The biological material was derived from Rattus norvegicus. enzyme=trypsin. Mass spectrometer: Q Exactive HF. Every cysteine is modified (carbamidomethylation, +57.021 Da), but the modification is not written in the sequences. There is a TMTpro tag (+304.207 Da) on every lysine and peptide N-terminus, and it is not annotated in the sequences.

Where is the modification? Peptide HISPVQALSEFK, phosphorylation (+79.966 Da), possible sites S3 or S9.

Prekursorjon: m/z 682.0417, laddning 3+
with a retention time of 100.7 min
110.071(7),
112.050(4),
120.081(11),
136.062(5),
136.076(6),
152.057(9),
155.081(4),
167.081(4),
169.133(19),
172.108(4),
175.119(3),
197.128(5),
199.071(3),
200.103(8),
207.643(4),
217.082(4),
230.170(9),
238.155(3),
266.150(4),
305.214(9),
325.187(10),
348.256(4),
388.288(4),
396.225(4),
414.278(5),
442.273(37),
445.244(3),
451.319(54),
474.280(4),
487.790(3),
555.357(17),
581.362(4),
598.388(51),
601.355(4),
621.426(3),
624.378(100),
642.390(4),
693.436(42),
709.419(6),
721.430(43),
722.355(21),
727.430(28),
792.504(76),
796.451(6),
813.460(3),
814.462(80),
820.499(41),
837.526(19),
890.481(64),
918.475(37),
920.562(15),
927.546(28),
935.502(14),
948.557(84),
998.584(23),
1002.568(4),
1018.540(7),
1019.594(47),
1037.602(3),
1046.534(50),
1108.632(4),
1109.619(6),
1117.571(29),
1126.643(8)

The location is S3: HIS(+79.97)PVQALSEFK. Judged by y4 at 814.462, b5 at 918.475 and b6 at 1046.534, the fit is to S3 and not to S9.

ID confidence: 0.99
Peak identities: {"110.071": "Imm-H", "120.081": "Imm-F", "169.133": "internal PV-CO", "172.108": "internal QA-CO", "197.128": "internal PV", "199.071": "internal SE-H2O", "200.103": "internal QA", "217.082": "internal SE", "305.214": "whole tag", "325.187": "internal PVQ", "396.225": "internal PVQA", "414.278": "a1", "442.273": "b1", "451.319": "y1", "555.357": "b2", "581.362": "y2-NH3", "598.388": "y2", "624.378": "b3-H3PO4", "709.419": "y3-H2O", "721.430": "b4-H3PO4", "722.355": "b3", "727.430": "y3", "796.451": "y4-H2O", "814.462": "y4", "820.499": "b5-H3PO4", "890.481": "a5", "918.475": "b5", "927.546": "y5", "948.557": "b6-H3PO4", "998.584": "y6", "1018.540": "a6", "1019.594": "b7-H3PO4", "1046.534": "b6", "1108.632": "y7-H2O", "1109.619": "y7-NH3", "1117.571": "b7", "1126.643": "y7"}